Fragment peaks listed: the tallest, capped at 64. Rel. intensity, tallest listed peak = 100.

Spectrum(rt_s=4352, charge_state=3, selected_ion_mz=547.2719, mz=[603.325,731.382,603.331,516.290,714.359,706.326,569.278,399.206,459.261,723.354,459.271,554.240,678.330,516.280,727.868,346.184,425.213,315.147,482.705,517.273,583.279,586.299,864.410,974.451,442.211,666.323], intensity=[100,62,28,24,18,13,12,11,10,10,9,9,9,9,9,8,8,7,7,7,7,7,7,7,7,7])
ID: NAIGFYGWQSGLGNR
Estimated confidence: high
Could also be: nothing close
Monoisotopic mass: 1638.7903 Da
Precursor mass error: +2.2 ppm
Share of listed intensity explained: 72%
Bond coverage: 9 of 14
Protein: Capsid and scaffold protein (A0A6M4B771)
Neutral mass: 1638.794 Da
Order not fixed by the main ion series: N1-A2, I3-F5, G13-R15
Fragment matches:
| m/z | ion |
|---|---|
| 315.147 | int WQ |
| 346.184 | y3 |
| 459.271 | y4 |
| 516.290 | y5 |
| 554.240 | int FYGW |
| 569.278 | y10(2+) |
| 586.299 | y6-NH3 |
| 603.325 | y6 |
| 666.323 | b6 |
| 706.326 | b7-NH3 |
| 714.359 | y7-NH3 |
| 723.354 | b7 |
| 727.868 | y13(2+) |
| 731.382 | y7 |

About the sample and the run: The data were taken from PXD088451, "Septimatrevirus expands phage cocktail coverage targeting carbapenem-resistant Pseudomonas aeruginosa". The enzyme used for digestion was trypsin. Instrument: timsTOF HT.